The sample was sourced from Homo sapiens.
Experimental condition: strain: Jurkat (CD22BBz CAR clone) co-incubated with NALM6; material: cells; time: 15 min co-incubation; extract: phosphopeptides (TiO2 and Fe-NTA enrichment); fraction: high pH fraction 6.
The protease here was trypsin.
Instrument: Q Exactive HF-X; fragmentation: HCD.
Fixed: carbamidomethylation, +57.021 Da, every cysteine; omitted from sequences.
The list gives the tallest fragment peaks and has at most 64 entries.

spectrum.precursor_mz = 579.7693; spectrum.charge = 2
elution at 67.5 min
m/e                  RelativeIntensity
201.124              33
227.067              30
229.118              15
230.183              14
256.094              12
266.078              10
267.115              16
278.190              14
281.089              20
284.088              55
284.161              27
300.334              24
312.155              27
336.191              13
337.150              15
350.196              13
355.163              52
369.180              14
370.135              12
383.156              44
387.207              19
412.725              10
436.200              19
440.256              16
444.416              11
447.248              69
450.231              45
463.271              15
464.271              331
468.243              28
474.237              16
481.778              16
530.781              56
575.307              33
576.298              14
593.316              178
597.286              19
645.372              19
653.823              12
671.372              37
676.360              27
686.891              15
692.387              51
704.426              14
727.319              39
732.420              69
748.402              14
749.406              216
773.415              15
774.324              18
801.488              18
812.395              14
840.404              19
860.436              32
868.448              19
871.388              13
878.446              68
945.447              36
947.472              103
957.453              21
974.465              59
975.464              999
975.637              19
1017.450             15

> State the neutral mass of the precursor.
Result 1157.524 Da; calc: (m/z − 1.00728) × 2.

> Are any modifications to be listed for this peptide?
Yes, as follows: phosphorylation on S2 and a heavy SILAC label on R9.

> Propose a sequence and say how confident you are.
{"LS(ph)EGVEPWR(+6)": "99%"}

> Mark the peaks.
464.27 is y3 | 593.32 is y4 | 692.39 is y5 | 749.41 is y6 | 878.45 is y7 | 281.09 is b2 | 350.20 is y2-NH3 | 447.25 is y3-NH3 | 575.31 is y4-H2O | 860.44 is y7-H2O | 947.47 is y8-H3PO4 | 474.24 is y8-H3PO4²⁺ | 312.16 is b3-H3PO4 | 369.18 is b4-H3PO4 | 468.24 is b5-H3PO4 | 597.29 is b6-H3PO4 | 530.78 is p-H3PO4²⁺

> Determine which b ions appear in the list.
b2.

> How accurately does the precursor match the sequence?
Theory gives m/z 579.7680; the error is then +2.3 ppm.